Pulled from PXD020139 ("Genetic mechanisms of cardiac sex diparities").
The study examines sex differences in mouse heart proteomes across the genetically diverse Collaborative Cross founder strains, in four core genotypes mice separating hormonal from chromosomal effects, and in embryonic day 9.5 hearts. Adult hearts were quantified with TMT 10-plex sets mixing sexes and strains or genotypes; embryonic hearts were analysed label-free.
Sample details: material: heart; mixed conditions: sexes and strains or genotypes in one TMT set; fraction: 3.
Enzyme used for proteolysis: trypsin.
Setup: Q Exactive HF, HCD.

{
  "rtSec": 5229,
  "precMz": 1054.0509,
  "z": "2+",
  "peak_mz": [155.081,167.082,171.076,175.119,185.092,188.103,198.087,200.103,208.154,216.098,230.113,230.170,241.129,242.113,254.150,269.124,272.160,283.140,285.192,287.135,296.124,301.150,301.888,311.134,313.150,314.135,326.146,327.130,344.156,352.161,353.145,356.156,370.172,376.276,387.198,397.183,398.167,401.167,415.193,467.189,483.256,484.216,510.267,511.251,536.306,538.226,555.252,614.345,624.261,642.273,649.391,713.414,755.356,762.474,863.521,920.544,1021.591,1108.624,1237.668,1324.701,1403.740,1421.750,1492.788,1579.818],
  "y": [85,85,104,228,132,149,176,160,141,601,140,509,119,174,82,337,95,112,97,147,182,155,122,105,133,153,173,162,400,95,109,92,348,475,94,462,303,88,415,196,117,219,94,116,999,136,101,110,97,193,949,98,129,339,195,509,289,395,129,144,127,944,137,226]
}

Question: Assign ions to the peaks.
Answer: y1 +K[TMT6plex] = 376.276, y2 +C[Carbamidomethyl] = 536.306, y3 +I = 649.391, y4 +I = 762.474, y5 +T = 863.521, y6 +G = 920.544, y7 +T = 1021.591, y8 +S = 1108.624, y9 +E = 1237.668, y10 +S = 1324.701, y11 +P = 1421.750, y12 +A = 1492.788, y13 +S = 1579.818, b2 +NT = 216.098, b3 +A = 287.135, b4 +G = 344.156, b5 +A = 415.193, y11-H2O = 1403.740, b2-H2O = 198.087, b3-H2O = 269.124, b4-H2O = 326.146, b4-NH3 = 327.130, b5-H2O = 397.183, b5-NH3 = 398.167, b6-H2O = 510.267, b6-NH3 = 511.251, a2 = 188.103, a5 = 387.198, int(PS-H2O) = 167.082, int(PS) = 185.092, int(AGA) = 200.103, int(TAG) = 230.113, int(AIS-H2O) = 254.150, int(AIS) = 272.160, int(PSE-H2O) = 296.124, int(TAGA) = 301.150, int(PSE) = 314.135, int(PSES) = 401.167, whole tag = 230.170

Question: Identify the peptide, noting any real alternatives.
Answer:
  NTAGAISAPSESTGTIIC[Carbamidomethyl]K[TMT6plex] (confidence 99%)

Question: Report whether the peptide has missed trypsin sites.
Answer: No.

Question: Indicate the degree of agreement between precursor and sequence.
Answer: Theoretical m/z 1054.0488; mass error +2.0 ppm.

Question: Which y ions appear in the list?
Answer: y1, y2, y3, y4, y5, y6, y7, y8, y9, y10, y11, y12 and y13.

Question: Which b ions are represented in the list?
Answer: b2, b3, b4 and b5.